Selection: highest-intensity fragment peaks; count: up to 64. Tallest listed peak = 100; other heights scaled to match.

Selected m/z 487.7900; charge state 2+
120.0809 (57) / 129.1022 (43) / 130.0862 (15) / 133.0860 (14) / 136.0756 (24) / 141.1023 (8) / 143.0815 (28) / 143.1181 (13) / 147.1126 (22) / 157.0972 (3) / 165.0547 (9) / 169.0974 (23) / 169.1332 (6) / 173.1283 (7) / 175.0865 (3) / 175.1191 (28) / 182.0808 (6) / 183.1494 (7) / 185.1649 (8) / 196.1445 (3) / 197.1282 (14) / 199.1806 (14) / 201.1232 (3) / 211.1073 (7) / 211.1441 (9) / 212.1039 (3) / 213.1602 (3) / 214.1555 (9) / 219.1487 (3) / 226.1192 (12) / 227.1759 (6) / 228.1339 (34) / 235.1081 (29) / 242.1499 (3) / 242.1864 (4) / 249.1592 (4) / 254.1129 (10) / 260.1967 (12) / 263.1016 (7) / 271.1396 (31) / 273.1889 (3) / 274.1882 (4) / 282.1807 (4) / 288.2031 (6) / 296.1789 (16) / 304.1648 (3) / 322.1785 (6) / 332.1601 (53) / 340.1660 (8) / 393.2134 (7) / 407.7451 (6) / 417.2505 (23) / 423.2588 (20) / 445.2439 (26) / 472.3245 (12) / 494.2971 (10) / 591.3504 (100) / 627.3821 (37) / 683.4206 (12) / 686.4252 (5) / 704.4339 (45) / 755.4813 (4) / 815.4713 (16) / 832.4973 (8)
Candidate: (+43.01)-VQLPAYLK
Confidence: high
Modifications: carbamylation on the N-terminus
Molecular formula: C46H75N11O12
Calculated monoisotopic mass: 973.5597 Da
Error: +5.9 ppm
Bonds covered: 7 of 7
Source protein: CDGSH iron-sulfur domain-containing protein 2 (CISD2, Q8N5K1)
Taxon: Homo sapiens
Ion assignments: 129.1022 [y1-H2O]; 130.0862 [y1-NH3]; 136.0756 [imm(Y)]; 143.0815 [b1]; 147.1126 [y1]; 242.1864 [y2-H2O]; 254.1129 [b2-NH3]; 260.1967 [y2]; 271.1396 [b2]; 282.1807 [LPA internal]; 296.1789 [y5^2+]; 332.1601 [PAY internal]; 423.2588 [y3]; 445.2439 [LPAY internal]; 494.2971 [y4]; 591.3504 [y5]; 704.4339 [y6]; 815.4713 [y7-NH3]; 832.4973 [y7]

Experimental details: Biological source: Homo sapiens. Sample details: run type: fraction series; strain: HEK293; material: cells; dose: 250 µg peptide; fraction: 05. enzyme=trypsin. Spectra were acquired by HCD fragmentation.